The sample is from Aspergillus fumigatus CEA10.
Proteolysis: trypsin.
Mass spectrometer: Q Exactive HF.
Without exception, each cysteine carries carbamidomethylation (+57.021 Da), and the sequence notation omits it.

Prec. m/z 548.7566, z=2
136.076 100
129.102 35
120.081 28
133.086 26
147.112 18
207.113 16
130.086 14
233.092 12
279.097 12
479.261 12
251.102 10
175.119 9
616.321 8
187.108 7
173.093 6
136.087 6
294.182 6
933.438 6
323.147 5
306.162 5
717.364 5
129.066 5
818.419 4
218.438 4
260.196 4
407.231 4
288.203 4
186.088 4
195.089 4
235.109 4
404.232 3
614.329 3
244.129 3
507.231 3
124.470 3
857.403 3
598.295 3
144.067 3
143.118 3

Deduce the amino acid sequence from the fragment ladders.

Precursor record: m/z 548.7566 | charge 2+ | neutral mass 1095.499 Da.

Start at 19.018 (water plus a proton) and follow the y series from the C-terminus:
y1 147.112: +128.094 = K
y2 294.182: +147.070 = F
y4 479.261: +185.079 = a gap that may be A + N, or G + Q (this step gives no order)
y5 616.321: +137.060 = H
y6 717.364: +101.043 = T
y7 818.419: +101.055 = T
y8 933.438: +115.019 = D
Going from the last y ion to the whole peptide (MH+): 163.07 = Y

So far the sequence reads YDTTH{185.079}FK, with masses in place of the unread parts.

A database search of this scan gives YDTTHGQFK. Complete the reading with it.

GQ weighs 185.080, for the gap of 185.079.
Its calculated mass is 1095.499 Da, and the precursor gives 1095.499.

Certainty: near certain, 99%
Identified fragments:
120.081 → imm(F)
129.102 → y1-H2O
130.086 → y1-NH3
136.076 → imm(Y)
147.112 → y1
186.088 → internal-GQ
195.089 → internal-HG
251.102 → a2
279.097 → b2
294.182 → y2
323.147 → internal-HGQ
404.232 → y3-H2O
479.261 → y4
616.321 → y5
717.364 → y6
818.419 → y7
933.438 → y8